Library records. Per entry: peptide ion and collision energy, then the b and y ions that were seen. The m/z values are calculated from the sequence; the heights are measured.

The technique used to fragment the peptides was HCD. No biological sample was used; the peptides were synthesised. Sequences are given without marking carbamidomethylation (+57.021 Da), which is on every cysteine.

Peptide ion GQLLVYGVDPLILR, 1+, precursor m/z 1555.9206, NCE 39
175.12 19 y1
186.09 12 b2
288.20 3 y2
299.17 15 b3
401.29 2 y3
412.26 5 b4
511.32 1 b5
611.42 100 y5

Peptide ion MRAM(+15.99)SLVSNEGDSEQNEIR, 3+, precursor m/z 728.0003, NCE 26
175.12 25 y1
288.15 4 b2
288.20 23 y2
330.18 4 y5^2
353.67 20 b6^2
394.70 4 y6^2
403.21 19 b7^2
417.25 13 y3
438.21 7 y7^2
446.72 7 b8^2
495.73 4 y8^2
503.74 6 b9^2
506.22 9 b4
524.24 9 y9^2
531.29 32 y4
568.27 49 b10^2
588.76 13 y10^2
593.25 12 b5
596.78 6 b11^2
645.78 17 y11^2
654.29 10 b12^2
659.35 41 y5
689.30 20 y12^2
697.81 7 b13^2
706.34 52 b6
738.83 4 y13^2
762.33 6 b14^2
788.39 28 y6
805.41 100 b7
826.36 4 b15^2
875.42 52 y7
883.38 3 b16^2
892.44 32 b8
947.90 7 b17^2
990.45 29 y8
1006.48 22 b9
1047.47 91 y9
1135.52 16 b10
1176.51 14 y10
1192.54 1 b11
1290.56 9 y11
1307.57 4 b12
1377.59 13 y12

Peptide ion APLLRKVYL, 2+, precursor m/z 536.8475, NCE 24
132.10 3 y1
169.10 16 b2
282.18 8 b3
295.17 47 y2
389.77 20 b7^2
394.23 2 y3
395.27 2 b4
396.26 2 y6^2
452.80 11 y7^2
471.30 80 b8^2
501.33 100 y8^2
522.33 3 y4
551.37 4 b5
678.43 7 y5
679.46 13 b6
778.53 43 b7
791.51 14 y6
904.60 20 y7
941.59 2 b8
1001.65 3 y8

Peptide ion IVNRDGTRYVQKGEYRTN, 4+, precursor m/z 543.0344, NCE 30
524.60 78 y13^3
539.62 11 b14^3
553.27 56 y4
587.82 33 b10^2
598.33 56 b5
651.85 100 b11^2
652.99 22 y16^3
682.32 22 y5
686.02 33 y17^3
715.90 56 b12^2
739.34 78 y6
867.43 11 y7

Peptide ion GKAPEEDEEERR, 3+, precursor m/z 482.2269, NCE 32
166.11 2 y2^2
175.12 4 y1
186.12 18 b2
230.63 2 y3^2
257.16 10 b3
331.22 4 y2
359.68 8 y5^2
417.19 4 y6^2
460.26 1 y3
481.71 8 y7^2
546.23 5 y8^2
594.76 100 y9^2
630.28 83 y10^2
718.35 3 y5

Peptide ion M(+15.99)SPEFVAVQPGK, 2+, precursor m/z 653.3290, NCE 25
147.11 2 y1
204.13 2 y2
235.07 40 b2
301.19 50 y3
332.13 2 b3
429.25 13 y4
461.17 5 b4
528.31 8 y5
536.30 100 y10^2
579.81 3 y11^2
599.35 26 y6
608.24 5 b5
698.42 17 y7
707.31 6 b6
778.34 4 b7
845.49 19 y8
877.41 6 b8
974.53 7 y9
1005.47 8 b9
1071.58 61 y10
1158.62 4 y11

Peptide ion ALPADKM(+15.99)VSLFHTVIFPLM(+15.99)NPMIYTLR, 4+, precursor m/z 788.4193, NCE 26
175.12 9 y1
185.13 8 b2
282.18 3 b3
288.20 5 y2
353.22 2 b4
389.25 6 y3
447.25 43 y7^2
504.27 8 y8^2
552.31 37 y4
577.79 6 y9^2
596.32 3 b16^3
628.67 6 b17^3
663.85 3 b12^2
665.40 37 y5
682.86 8 y11^2
714.37 9 b13^2
715.38 9 b19^3
753.40 5 b20^3
763.91 17 b14^2
770.41 6 y19^3
785.75 3 b21^3
796.44 22 y6
803.43 8 y20^3
820.45 55 b15^2
829.43 2 b22^3
842.44 2 b8
893.49 89 y7
893.98 100 b16^2
933.49 3 y23^3
942.51 8 b17^2
981.52 3 y16^2
989.52 3 y25^3
999.05 37 b18^2
1007.53 49 y8
1072.57 9 b19^2
1129.59 11 b20^2
1154.57 12 y9
1189.63 2 b11
1267.65 3 y10
1639.89 2 b15

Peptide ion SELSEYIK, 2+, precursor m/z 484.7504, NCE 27
147.11 9 y1
217.08 100 b2
260.20 8 y2
330.17 8 b3
376.71 5 y6^2
423.26 9 y3
552.30 7 y4
639.33 50 y5
752.42 90 y6
881.46 3 y7

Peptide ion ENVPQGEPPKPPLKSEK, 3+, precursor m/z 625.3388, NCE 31
147.11 8 y1
244.09 57 b2
276.16 1 y2
343.16 7 b3
363.19 7 y3
399.74 14 y7^2
491.28 2 y4
512.31 1 y9^2
560.84 33 y10^2
653.87 12 y12^2
701.42 5 y6
717.90 13 y13^2
766.43 100 y14^2
798.47 31 y7
815.96 6 y15^2
926.57 2 y8
1023.62 4 y9
1120.67 34 y10
1306.74 6 y12